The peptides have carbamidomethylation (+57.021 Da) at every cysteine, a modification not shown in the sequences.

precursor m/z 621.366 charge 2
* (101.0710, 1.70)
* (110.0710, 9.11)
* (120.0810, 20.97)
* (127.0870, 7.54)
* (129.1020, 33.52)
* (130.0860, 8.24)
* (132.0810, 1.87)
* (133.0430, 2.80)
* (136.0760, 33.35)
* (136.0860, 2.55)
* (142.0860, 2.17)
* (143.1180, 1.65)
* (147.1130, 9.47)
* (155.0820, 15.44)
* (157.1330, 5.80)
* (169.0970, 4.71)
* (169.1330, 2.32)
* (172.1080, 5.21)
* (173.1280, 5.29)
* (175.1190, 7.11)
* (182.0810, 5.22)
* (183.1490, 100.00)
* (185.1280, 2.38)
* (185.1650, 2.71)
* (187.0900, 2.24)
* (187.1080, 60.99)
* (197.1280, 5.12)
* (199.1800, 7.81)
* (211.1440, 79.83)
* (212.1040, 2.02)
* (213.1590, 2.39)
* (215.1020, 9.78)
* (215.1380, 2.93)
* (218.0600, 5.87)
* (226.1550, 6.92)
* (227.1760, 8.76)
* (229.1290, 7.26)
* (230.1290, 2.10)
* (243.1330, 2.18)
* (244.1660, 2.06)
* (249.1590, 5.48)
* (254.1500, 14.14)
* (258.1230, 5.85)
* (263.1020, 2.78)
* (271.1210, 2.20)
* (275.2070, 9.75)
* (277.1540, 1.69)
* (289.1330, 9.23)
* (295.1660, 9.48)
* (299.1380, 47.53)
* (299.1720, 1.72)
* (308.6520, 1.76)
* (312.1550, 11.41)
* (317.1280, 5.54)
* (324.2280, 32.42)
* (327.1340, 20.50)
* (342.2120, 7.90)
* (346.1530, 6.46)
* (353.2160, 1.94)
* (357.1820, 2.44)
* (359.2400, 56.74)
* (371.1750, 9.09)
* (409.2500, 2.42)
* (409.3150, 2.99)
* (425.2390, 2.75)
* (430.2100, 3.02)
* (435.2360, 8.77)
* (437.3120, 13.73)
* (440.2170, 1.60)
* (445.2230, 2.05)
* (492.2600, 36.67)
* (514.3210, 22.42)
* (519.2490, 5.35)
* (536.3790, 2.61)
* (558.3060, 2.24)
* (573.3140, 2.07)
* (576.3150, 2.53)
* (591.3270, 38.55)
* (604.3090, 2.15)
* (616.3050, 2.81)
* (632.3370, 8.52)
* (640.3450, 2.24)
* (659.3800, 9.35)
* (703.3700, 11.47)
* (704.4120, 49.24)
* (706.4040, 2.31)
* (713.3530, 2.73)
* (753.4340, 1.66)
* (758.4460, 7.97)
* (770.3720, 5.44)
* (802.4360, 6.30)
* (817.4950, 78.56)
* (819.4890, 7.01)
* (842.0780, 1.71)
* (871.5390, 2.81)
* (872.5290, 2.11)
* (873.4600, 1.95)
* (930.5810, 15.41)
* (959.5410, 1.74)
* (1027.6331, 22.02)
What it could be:
#1 DVPIILVGCKK - 99%
Modified residues: only the fixed ones
Theoretical neutral mass: 1240.7213 Da
Intensity explained: 42%
Interpreted peaks:
| m/z | ion |
|---|---|
| 817.50 | y7+ |
| 187.11 | a2+ |
| 704.41 | y6+ |
| 591.33 | y5+ |
| 492.26 | y4+ |
| 129.10 | y1-H2O+ |
| 324.23 | PII internal |
| 514.32 | y9++ |
| 1027.63 | y9+ |
| 930.58 | y8+ |
| 437.31 | PIIL internal |
| 312.16 | b3+ |
| 215.10 | b2+ |
| 275.21 | y2+ |
| 147.11 | y1+ |
| 435.24 | y3+ |
| 130.09 | y1-NH3+ |
| 346.15 | GCK internal |
| 317.13 | VGC internal |
| 430.21 | LVGC internal |
| 133.04 | imm. C(cam) |
| 425.24 | b4+ |
| 536.38 | PIILV internal |
| 409.25 | y7++ |
| 445.22 | VGCK internal |

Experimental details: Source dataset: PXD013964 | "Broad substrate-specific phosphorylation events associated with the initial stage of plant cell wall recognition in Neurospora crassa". Sample species: Neurospora crassa. Recorded for this sample: strain: FGSC 2489; genotype: wild type; medium: Vogel's salts, pre-grown on 2% sucrose; treatment: glucomannodextrins; dose: 2 mM; time: 2 minute. Peptides were produced with trypsin as the protease. Recorded on Q Exactive.